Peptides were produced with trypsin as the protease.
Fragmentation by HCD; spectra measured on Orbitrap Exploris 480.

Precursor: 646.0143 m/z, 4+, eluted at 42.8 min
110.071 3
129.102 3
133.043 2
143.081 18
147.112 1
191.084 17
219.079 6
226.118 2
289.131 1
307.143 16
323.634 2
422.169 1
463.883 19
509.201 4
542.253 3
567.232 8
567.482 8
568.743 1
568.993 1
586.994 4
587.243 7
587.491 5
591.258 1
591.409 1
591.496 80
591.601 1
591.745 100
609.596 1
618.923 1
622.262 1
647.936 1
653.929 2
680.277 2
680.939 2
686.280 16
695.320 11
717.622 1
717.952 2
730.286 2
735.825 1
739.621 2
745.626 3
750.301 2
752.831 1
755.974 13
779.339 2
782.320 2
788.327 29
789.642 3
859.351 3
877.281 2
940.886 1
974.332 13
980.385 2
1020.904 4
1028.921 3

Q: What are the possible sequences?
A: SMPPQC(cam)SC(cam)EDIRLNSC(cam)HSDC(cam)K - 99%

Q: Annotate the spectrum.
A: 110.071 [H immonium] | 129.102 [y1-H2O] | 133.043 [C(cam) immonium] | 147.112 [y1] | 191.084 [a2] | 219.079 [b2] | 289.131 [y2-H2O] | 307.143 [y2] | 323.634 [y5++] | 422.169 [y3] | 463.883 [y11+++] | 509.201 [y4] | 567.232 [y18++++] | 567.482 [y18++++ M+1] | 591.496 [y19++++] | 591.745 [y19++++ M+1] | 680.939 [y16+++] | 695.320 [y11++] | 752.831 [y12++] | 755.974 [y18+++] | 788.327 [y19+++] | 940.886 [y15++] | 1020.904 [y16++]